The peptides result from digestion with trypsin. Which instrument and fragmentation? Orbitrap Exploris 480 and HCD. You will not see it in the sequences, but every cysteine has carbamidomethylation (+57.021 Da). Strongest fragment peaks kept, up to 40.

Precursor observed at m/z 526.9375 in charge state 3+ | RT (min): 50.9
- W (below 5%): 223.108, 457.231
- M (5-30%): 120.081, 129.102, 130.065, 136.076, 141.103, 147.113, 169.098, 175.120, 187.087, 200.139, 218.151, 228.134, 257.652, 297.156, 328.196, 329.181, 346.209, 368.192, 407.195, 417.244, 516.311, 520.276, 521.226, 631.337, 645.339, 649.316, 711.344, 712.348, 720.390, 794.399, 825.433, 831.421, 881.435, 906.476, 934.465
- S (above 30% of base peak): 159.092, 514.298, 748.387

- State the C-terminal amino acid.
  Residue: lysine (K).

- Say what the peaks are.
  147.113 = y1 | 218.151 = y2 | 346.209 = y3 | 417.244 = y4 | 514.298 = y5 | 257.652 = y5++ | 645.339 = y6 | 831.421 = y7 | 407.195 = b3 | 520.276 = b4 | 649.316 = b5 | 748.387 = b6 | 934.465 = b7 | 129.102 = y1-H2O | 200.139 = y2-H2O | 328.196 = y3-H2O | 329.181 = y3-NH3 | 457.231 = y8-NH3++ | 720.390 = a6 | 906.476 = a7 | 141.103 = internal-PA-CO | 169.098 = internal-PA | 297.156 = internal-PAQ | 368.192 = internal-PAQA | 521.226 = internal-YDLE | 136.076 = Imm-Y | 159.092 = Imm-W

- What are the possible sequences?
  KYDLEVWMPAQAK, 0.99

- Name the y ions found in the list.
  y1, y2, y3, y4, y5, y6 and y7.

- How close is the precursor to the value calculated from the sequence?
  The error is -0.3 ppm relative to the theoretical m/z of 526.9377.

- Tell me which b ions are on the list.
  b3, b4, b5, b6 and b7.